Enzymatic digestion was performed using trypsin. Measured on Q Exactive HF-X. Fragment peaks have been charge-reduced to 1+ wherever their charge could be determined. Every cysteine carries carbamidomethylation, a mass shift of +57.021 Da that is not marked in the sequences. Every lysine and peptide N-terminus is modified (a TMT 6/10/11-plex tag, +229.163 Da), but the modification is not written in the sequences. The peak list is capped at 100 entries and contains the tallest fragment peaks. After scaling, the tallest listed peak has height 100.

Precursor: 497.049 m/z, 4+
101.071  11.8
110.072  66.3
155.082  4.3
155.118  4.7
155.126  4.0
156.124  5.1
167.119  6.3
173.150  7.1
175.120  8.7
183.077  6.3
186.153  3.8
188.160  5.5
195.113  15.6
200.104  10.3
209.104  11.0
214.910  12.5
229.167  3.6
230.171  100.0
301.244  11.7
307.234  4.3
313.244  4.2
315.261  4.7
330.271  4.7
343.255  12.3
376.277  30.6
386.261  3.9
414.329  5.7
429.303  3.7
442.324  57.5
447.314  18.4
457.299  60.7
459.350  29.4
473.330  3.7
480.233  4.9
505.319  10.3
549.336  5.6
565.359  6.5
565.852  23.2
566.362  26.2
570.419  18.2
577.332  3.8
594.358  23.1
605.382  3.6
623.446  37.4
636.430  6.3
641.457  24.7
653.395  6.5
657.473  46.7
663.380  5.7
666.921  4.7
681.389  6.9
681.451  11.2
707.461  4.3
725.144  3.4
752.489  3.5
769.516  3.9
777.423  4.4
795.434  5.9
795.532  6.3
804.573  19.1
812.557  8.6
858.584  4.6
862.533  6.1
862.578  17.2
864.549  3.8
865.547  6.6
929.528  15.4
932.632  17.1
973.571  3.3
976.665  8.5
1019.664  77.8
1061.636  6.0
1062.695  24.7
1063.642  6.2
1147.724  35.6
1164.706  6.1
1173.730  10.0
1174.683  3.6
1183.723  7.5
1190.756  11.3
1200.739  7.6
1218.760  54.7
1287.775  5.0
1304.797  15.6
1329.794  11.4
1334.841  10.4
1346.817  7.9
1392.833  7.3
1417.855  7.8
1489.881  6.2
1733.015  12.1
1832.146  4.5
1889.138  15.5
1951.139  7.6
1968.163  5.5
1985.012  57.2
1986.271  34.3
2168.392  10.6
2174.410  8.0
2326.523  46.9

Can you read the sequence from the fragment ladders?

The precursor's neutral mass is 1984.167 Da, given m/z 497.049 and charge 4+.

y series from the C-terminal end, starting value H2O + H+ (19.018):
y1 376.277: +357.259 = K(+229.16)
y2 505.319: +129.042 = E
y3 862.578: +357.259 = K(+229.16)
y5 1062.695: +200.117 = perhaps L/I + S, or T + V (order unknown)
y6 1190.756: +128.061 = Q
y7 1304.797: +114.041 = N
Spacing between the final y ion and MH+: 680.38 = unidentified residues

b series, reading in from the N-terminus, initial value a proton (1.007):
b1 343.255: +342.248 = L/I with the terminal +229.16
b2 457.299: +114.044 = N
b3 594.358: +137.059 = H
b4 681.389: +87.031 = S
b5 795.434: +114.045 = N

That gives LNHSNQ(200.117 Da)KEK; these steps do not settle the rest. Any L could be I.

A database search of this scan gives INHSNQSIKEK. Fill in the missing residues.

200.117: SI, 200.116 by calculation
Its calculated mass is 1984.167 Da, and the precursor gives 1984.167.

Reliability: near certain
Fragment ions: y1 = 376.277; y2 = 505.319; y3 = 862.578; y5 = 1062.695; y6 = 1190.756; y7 = 1304.797; b1 = 343.255; b2 = 457.299; b3 = 594.358; b4 = 681.389; b5 = 795.434; y6-NH3 = 1173.730; y7-NH3 = 1287.775; b3-NH3 = 577.332; b4-H2O = 663.380; b5-H2O = 777.423; a1 = 315.261; a2 = 429.303; a3 = 566.362; a4 = 653.395; imm Q = 101.071; imm H = 110.072; cleaved tag = 230.171